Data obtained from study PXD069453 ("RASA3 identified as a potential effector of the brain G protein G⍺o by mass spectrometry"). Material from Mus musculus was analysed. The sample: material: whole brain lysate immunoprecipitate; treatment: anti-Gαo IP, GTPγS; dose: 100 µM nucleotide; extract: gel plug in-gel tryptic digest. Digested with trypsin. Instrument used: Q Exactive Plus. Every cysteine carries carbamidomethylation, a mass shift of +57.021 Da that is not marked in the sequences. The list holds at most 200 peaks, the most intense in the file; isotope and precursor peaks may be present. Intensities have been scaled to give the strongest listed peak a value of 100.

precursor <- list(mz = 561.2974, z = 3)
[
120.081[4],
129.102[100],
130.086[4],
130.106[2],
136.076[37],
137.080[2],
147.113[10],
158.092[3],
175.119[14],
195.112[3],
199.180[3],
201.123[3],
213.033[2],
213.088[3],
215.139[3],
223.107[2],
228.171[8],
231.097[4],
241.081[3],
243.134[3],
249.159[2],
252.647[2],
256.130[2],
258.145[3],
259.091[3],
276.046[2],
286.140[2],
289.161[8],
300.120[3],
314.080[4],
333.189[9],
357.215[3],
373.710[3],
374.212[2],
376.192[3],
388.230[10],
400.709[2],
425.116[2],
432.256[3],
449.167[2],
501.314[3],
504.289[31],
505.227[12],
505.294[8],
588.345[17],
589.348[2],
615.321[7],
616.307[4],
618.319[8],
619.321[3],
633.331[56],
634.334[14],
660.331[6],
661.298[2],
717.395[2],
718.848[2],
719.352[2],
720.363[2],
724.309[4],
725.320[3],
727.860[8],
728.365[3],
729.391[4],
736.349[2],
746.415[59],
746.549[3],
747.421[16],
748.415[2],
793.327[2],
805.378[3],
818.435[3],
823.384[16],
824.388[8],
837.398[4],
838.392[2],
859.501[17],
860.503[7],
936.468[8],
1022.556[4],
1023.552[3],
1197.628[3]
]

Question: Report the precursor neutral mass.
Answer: Mass (neutral) 1680.870 Da, computed as (m/z − 1.00728) × 3.

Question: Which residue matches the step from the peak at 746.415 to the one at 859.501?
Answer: Delta = 113.086; match: leucine or isoleucine (L/I) (residue mass 113.084).

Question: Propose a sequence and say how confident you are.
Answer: VKEESSYLLESNRK
Probability: 99%

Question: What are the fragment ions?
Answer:
- y1-H2O, 129.102
- y1-NH3, 130.086
- y1-H2O iso1, 130.106
- Imm-Y, 136.076
- Imm-Y iso1, 137.080
- y1, 147.113
- int(LE-CO), 215.139
- b2, 228.171
- int(EE-CO), 231.097
- int(EE-H2O), 241.081
- int(LE), 243.134
- y4++, 252.647
- int(KE), 258.145
- int(EE), 259.091
- b3, 357.215
- y6++, 373.710
- y6++ iso1, 374.212
- y4, 504.289
- y4 iso1, 505.294
- y5-H2O, 615.321
- y5-NH3, 616.307
- y5, 633.331
- y5 iso1, 634.334
- y12-H2O++, 718.848
- y12-NH3++, 719.352
- y12++, 727.860
- y12++ iso1, 728.365
- y6-NH3, 729.391
- y6, 746.415
- y6 iso1, 747.421
- b7-H2O, 805.378
- b7, 823.384
- b7 iso1, 824.388
- y7, 859.501
- y7 iso1, 860.503
- b8, 936.468
- y8, 1022.556
- y8 iso1, 1023.552

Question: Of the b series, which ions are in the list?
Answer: b2, b3, b7 and b8.